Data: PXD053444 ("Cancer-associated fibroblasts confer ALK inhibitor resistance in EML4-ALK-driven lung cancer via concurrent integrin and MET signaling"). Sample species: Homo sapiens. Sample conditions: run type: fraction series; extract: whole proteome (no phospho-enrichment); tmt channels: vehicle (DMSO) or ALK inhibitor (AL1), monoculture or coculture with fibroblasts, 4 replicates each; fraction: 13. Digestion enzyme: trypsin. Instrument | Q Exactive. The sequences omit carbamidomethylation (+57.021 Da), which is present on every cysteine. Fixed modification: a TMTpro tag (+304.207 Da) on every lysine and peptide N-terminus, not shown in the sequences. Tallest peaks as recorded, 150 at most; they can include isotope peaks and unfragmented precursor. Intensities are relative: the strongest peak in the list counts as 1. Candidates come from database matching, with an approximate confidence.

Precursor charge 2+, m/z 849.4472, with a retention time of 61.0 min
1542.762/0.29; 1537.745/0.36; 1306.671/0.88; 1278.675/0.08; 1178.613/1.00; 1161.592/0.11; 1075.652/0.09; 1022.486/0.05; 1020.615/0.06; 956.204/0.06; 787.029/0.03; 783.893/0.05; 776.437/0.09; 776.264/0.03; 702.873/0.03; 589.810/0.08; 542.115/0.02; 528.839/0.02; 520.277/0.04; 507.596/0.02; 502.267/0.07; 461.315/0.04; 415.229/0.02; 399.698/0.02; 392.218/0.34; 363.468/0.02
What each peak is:
- 392.218: y3 +PYL
- 520.277: y4 +Q
- 461.315: b1 +R
- 776.437: b3 +WE
- 1178.613: b7
- 589.810: b7++
- 1306.671: b8 +Q
- 783.893: b10++ +PY
- 502.267: y4-H2O
- 1161.592: b7-NH3
- 1278.675: a8
Rank 1: RWELSSDQPYL
Est. probability: 98%
Runners-up: none close
Formula: C71[13C]7H117N17[15N]2O23 | Precursor error: +3.1 ppm | Explained intensity: 71% | Bonds covered: 5 of 10 | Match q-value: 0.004 | Order taken from the database: W2-E3, L4-D7, P9-Y10